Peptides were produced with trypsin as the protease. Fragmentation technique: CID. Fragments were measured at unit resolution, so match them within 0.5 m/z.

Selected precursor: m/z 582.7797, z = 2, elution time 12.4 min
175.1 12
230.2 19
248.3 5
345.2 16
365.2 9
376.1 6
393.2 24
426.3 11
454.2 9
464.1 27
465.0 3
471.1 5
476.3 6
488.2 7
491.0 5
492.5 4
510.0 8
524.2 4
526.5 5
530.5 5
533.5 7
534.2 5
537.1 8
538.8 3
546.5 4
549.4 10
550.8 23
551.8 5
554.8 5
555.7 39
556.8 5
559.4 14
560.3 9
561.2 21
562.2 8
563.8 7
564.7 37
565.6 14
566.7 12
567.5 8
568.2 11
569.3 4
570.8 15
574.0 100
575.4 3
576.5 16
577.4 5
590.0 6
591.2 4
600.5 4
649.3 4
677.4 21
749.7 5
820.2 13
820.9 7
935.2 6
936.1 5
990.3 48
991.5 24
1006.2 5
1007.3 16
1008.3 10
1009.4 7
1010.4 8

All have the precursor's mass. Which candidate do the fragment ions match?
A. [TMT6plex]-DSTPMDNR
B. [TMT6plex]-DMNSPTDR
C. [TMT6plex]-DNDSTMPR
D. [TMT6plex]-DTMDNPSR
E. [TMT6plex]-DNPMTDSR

It's B: [TMT6plex]-DMNSPTDR. In terms of matched b and y ions, the counts are 5 for A, 9 for B, 6 for C, 5 for D and 4 for E.

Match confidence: 0.90
Fragment assignments:
  175.1 y1
  488.2 y4
  575.4 y5
  820.2 y7
  345.2 b1
  476.3 b2
  677.4 b4
  990.3 b7
  471.1 y4-NH3
  649.3 a4
  574.0 parent-H2O^2